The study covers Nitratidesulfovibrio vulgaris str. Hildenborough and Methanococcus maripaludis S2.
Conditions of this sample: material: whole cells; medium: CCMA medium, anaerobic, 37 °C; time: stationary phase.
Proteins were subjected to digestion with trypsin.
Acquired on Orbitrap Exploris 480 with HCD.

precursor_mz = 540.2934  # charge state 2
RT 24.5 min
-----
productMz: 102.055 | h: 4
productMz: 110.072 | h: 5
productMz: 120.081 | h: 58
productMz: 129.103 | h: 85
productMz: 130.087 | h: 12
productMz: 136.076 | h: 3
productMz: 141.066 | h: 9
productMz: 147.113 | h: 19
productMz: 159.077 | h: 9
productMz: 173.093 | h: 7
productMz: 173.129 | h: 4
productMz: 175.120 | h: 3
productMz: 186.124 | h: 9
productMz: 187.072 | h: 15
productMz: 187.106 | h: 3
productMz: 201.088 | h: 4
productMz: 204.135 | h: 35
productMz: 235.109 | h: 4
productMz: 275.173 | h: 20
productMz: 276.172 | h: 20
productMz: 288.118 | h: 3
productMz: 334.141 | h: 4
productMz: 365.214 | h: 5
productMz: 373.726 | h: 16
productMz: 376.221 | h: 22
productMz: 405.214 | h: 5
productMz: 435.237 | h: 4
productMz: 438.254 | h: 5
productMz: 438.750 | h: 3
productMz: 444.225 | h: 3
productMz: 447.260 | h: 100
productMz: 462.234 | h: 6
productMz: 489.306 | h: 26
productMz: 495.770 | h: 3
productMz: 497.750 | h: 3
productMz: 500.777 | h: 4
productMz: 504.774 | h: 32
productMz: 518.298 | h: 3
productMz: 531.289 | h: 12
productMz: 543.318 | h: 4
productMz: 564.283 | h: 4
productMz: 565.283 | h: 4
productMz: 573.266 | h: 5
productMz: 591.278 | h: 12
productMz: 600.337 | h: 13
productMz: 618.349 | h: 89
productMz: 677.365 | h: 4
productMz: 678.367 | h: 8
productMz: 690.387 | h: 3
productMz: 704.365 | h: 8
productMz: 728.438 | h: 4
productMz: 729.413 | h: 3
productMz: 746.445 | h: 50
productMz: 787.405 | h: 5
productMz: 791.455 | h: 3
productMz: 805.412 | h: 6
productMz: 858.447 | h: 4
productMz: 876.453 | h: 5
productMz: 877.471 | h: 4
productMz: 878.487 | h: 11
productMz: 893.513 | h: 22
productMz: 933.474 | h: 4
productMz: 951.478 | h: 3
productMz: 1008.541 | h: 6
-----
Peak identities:
y8++	447.260
y6+	618.349
y1-H2O+	129.103
imm F	120.081
y7+	746.445
y2+	204.135
y9++	504.774
y5+	489.306
y8+	893.513
y4+	376.221
y3+	275.173
internal FK	276.172
y1+	147.113
y7++	373.726
b2+	187.072
y6-H2O+	600.337
parent-H2O++	531.289
y1-NH3+	130.087
b5+	591.278
y2-H2O+	186.124
a2+	159.077
b6+	704.365
internal TA	173.093
b7+	805.412
y9+	1008.541
b4+	462.234
b5-H2O+	573.266
b7-H2O+	787.405
internal FKE	405.214
y8-H2O++	438.254
b8+	876.453
y7-NH3++	365.214
b8-H2O+	858.447
y7-H2O+	728.438
b3+	334.141
imm E	102.055
b9+	933.474
y9-H2O++	495.770
b4-H2O+	444.225
y7-NH3+	729.413
internal FKEL	518.298
y2-NH3+	187.106
y8-NH3++	438.750
Interpretation: ADFKELTAGK
Estimated confidence: confident, 99%
PTMs: none | Chemical formula: C48H78N12O16 | Monoisotopic mass: 1078.5659 Da | Precursor mass error: +5.9 ppm | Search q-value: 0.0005 | Order not fixed by the main ion series: none